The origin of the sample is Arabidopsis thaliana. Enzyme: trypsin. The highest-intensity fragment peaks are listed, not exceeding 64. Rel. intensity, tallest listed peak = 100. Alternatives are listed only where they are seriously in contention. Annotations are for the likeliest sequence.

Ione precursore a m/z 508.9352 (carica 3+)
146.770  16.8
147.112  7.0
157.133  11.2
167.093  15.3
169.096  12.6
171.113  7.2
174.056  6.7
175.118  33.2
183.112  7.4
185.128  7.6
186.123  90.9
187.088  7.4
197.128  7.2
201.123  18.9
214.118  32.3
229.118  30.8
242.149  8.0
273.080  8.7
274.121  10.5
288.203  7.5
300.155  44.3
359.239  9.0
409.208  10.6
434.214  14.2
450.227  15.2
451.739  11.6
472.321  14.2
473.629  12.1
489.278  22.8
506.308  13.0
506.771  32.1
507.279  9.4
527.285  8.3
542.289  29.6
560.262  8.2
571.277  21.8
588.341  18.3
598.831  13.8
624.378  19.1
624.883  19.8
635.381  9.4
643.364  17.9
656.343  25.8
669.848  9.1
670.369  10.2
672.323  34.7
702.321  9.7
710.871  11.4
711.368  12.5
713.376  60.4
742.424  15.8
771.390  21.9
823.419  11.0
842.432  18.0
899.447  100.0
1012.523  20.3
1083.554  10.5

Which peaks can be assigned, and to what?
{"157.133": "LA-CO internal", "171.113": "IG internal", "175.118": "y1", "183.112": "VT-H2O internal", "185.128": "LA internal", "186.123": "a2", "201.123": "VT internal", "214.118": "b2", "229.118": "DL internal", "242.149": "AIG internal", "300.155": "DLA internal", "434.214": "y3", "450.227": "y8++", "506.771": "y9++", "542.289": "y10++", "571.277": "y4", "598.831": "y11++", "656.343": "y12++", "672.323": "y5", "771.390": "y6", "842.432": "y7", "899.447": "y8", "1012.523": "y9", "1083.554": "y10"}

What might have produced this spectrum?
NVDLAIGAVTHC(+57.02)VR (very high, 99%)

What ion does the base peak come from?
mz=899.447; ion=y8; description=the last 8 residues (GAVTHCVR), charge 1+

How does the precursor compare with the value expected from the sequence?
Since the calculated m/z is 508.9366, the error works out to -2.7 ppm.

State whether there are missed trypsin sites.
No site was missed.

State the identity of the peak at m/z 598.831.
Peak m/z 598.831 -> y11++: the last 11 residues (LAIGAVTHCVR), charge 2+.